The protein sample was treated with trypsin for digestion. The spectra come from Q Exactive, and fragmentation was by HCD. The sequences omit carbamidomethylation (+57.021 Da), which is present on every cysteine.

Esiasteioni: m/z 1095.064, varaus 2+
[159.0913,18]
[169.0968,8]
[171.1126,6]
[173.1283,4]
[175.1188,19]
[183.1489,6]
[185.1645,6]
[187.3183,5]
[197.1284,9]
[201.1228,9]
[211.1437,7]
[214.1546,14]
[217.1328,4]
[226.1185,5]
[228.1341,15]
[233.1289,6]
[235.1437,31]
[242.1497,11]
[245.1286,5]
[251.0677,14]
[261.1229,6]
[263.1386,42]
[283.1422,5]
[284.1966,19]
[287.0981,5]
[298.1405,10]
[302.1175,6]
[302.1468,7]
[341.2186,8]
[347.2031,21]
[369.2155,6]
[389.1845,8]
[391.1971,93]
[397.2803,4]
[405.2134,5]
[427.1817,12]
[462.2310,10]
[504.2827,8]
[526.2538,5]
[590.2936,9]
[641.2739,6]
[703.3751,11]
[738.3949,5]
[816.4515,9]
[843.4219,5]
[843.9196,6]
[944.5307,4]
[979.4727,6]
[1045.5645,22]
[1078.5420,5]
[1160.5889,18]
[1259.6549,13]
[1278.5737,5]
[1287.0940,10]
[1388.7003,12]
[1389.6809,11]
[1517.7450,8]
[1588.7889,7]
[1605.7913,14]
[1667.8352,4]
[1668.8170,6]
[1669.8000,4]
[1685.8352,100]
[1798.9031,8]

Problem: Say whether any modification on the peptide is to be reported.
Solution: No modification to report.

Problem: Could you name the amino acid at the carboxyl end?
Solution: Arginine, R.

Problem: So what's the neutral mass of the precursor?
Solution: Take the m/z, subtract 1.00728, multiply what remains by 2, and you get 2188.113 Da.

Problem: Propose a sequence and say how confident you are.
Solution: YVQLPAEEVDTQLLQDATR [secure, 99%]

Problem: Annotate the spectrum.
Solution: 169.0968 (int. PA), 175.1188 (y1+), 183.1489 (int. LP-CO), 211.1437 (int. LP), 214.1546 (int. QL-CO), 228.1341 (int. VQ), 235.1437 (a2+), 242.1497 (int. QL), 245.1286 (b2-H2O+), 263.1386 (b2+), 298.1405 (int. PAE), 341.2186 (int. VQL), 347.2031 (y3+), 391.1971 (b3+), 427.1817 (int. PAEE), 462.2310 (y4+), 504.2827 (b4+), 526.2538 (int. PAEEV), 590.2936 (y5+), 641.2739 (int. PAEEVD), 703.3751 (y6+), 816.4515 (y7+), 843.4219 (y15++), 843.9196 (y15++ isotope), 1045.5645 (y9+), 1160.5889 (y10+), 1259.6549 (y11+), 1388.7003 (y12+), 1517.7450 (y13+), 1588.7889 (y14+), 1667.8352 (y15-H2O+), 1668.8170 (y15-NH3+), 1685.8352 (y15+), 1798.9031 (y16+)

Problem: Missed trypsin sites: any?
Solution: The peptide contains none.

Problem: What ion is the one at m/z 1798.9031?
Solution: At m/z 1798.9031 the ion is y16+, which denotes the last 16 residues (LPAEEVDTQLLQDATR), charge 1+.

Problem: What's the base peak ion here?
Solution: The signal at m/z 1685.8352 corresponds to y15+, namely the last 15 residues (PAEEVDTQLLQDATR), charge 1+.

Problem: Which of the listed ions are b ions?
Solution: b2, b3 and b4.